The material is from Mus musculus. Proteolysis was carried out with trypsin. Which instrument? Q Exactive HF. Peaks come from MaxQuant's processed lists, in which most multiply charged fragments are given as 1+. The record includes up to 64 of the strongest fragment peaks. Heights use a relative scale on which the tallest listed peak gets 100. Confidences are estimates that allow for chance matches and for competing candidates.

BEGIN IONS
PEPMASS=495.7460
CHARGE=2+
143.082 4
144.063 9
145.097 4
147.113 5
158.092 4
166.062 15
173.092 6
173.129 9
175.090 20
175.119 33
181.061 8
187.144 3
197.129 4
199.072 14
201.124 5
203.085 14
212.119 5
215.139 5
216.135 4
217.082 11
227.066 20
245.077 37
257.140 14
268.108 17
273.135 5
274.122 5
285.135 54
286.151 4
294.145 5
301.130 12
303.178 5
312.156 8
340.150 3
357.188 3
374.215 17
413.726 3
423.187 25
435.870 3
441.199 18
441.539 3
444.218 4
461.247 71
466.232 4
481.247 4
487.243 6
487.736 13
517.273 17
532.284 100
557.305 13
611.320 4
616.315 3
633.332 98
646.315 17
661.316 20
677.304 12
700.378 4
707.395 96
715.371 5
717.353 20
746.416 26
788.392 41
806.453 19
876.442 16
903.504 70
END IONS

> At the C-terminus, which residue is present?
That is arginine (R).

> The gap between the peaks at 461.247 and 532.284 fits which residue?
The match is alanine (A): gap 71.037, residue mass 71.037.

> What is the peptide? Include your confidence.
EDLTASAQR
Estimated confidence: confident

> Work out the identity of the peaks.
145.097 internal-TA-CO
158.092 y1-NH3
173.092 internal-TA
175.119 y1
187.144 internal-LT-CO
197.129 internal-LT-H2O
215.139 internal-LT
217.082 a2
227.066 b2-H2O
245.077 b2
286.151 y2-NH3
303.178 y2
340.150 b3-H2O
357.188 y3-NH3
374.215 y3
441.199 b4-H2O
444.218 y4-NH3
461.247 y4
532.284 y5
633.332 y6
746.416 y7

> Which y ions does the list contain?
y1, y2, y3, y4, y5, y6 and y7.

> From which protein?
Zinc finger RNA binding protein 2 (Zfr2, E9Q5M4), residues 807 to 815.

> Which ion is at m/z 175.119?
For m/z 175.119, the assignment is y1: the last residue (R), charge 1+.